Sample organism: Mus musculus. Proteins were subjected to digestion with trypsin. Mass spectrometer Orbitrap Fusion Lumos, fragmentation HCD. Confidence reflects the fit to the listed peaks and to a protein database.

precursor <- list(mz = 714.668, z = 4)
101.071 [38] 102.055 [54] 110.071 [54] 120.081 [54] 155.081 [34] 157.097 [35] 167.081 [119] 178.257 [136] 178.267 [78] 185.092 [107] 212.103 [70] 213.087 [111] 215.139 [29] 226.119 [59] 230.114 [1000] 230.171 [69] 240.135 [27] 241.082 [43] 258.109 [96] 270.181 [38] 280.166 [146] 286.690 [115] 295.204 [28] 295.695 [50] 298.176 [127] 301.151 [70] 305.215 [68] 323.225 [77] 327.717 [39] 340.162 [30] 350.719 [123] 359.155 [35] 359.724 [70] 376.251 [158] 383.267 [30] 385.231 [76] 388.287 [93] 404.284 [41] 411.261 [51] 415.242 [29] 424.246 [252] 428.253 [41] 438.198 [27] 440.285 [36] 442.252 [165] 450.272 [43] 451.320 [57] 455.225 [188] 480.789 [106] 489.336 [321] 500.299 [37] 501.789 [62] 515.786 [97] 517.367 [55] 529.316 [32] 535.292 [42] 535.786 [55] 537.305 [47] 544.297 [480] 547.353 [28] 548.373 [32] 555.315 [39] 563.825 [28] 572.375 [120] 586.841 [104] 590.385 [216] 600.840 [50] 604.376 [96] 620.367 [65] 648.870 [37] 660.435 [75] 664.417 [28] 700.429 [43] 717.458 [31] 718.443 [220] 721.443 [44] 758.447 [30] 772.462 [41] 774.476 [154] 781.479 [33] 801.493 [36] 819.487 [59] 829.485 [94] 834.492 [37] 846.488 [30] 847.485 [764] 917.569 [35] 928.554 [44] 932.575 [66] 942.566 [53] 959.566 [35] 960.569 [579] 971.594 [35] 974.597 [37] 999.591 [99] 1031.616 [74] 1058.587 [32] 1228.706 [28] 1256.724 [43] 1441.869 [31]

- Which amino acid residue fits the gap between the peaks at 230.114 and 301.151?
  Peak-to-peak difference 71.037; matches alanine (A), residue mass 71.037.

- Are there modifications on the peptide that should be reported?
  Yes, this peptide has a TMTpro tag on the N-terminus and a TMTpro tag on K17.

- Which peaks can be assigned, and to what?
  y2: 230.114
y3: 301.151
y5: 455.225
y8: 1058.587
y10: 1228.706
b1: 376.251
b2: 489.336
b3: 590.385
b4: 718.443
b5: 847.485
b6: 960.569
y2-H2O: 212.103
y2-NH3: 213.087
y4-H2O: 340.162
y5-NH3: 438.198
b3-H2O: 572.375
b4-H2O: 700.429
b6-H2O: 942.566
a5: 819.487
a6: 932.575
PG internal: 155.081
PS-CO internal: 157.097
PS-H2O internal: 167.081
PS internal: 185.092
IT internal: 215.139
PGA internal: 226.119
QE internal: 258.109
LPS-H2O internal: 280.166
LPS internal: 298.176
TQE internal: 359.155
LPSL internal: 411.261
K(tmtpro)N internal: 547.353
PSLLGS internal: 555.315
GK(tmtpro)N internal: 604.376
GLGK(tmtpro) internal: 660.435
LGK(tmtpro)N internal: 717.458
immonium Q: 101.071
immonium E: 102.055
tag ion: 305.215

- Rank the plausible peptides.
  (tmtpro)-AITQELPSLLGSIGLGK(tmtpro)NPGAPN - confident